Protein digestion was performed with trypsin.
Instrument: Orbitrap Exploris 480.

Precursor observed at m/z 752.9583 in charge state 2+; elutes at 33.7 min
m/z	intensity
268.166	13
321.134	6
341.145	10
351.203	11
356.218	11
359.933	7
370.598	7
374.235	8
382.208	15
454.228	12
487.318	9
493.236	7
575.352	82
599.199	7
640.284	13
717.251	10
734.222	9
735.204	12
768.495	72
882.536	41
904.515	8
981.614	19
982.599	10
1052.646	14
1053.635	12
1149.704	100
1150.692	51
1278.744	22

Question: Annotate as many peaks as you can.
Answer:
- 374.235: y4
- 487.318: y5 +I
- 768.495: y8 +PAL
- 882.536: y9 +N
- 981.614: y10 +V
- 1052.646: y11 +A
- 1149.704: y12 +P
- 575.352: y12^2
- 1278.744: y13 +E
- 356.218: b3 +IIE
- 268.166: int. PAV
- 382.208: int. PAVN

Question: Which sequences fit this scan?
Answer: IIEPAVNPALIGAVK 99%